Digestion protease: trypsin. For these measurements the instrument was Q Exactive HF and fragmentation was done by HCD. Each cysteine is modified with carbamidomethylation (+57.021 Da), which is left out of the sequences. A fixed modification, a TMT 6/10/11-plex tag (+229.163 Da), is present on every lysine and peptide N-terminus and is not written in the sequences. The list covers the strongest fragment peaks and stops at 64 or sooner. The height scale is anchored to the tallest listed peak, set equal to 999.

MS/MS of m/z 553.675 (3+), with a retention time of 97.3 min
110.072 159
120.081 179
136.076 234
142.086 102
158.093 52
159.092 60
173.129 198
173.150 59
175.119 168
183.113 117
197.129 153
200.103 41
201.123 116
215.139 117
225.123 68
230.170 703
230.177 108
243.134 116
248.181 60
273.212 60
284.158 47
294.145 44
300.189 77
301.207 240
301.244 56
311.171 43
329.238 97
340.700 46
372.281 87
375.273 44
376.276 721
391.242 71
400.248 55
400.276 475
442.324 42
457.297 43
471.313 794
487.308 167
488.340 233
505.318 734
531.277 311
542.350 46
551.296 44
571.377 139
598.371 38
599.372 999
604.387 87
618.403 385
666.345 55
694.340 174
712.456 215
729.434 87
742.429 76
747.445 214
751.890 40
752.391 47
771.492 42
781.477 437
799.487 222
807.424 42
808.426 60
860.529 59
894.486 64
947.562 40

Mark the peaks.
[(173.129, "internal-LS-CO"), (183.113, "internal-LS-H2O"), (200.103, "internal-AQ"), (201.123, "internal-LS"), (215.139, "internal-LE-CO"), (225.123, "internal-LE-H2O"), (230.170, "cleaved tag"), (243.134, "internal-LE"), (273.212, "a1"), (301.207, "b1"), (372.281, "a2"), (376.276, "y1"), (400.276, "b2"), (471.313, "b3"), (487.308, "y2-H2O"), (505.318, "y2"), (571.377, "a4"), (599.372, "b4"), (618.403, "y3"), (712.456, "b5"), (729.434, "y4-H2O"), (747.445, "y4"), (771.492, "a6"), (781.477, "b6-H2O"), (799.487, "b6"), (860.529, "y5"), (947.562, "y6")]

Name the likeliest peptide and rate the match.
AVAQLSLELEK
Certainty: 99%
Other possibilities: nothing close

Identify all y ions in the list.
y1, y2, y3, y4, y5 and y6.

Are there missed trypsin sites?
None present.

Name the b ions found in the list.
b1, b2, b3, b4, b5 and b6.

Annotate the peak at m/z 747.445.
At m/z 747.445: y4, corresponding to the last 4 residues (ELEK), charge 1+.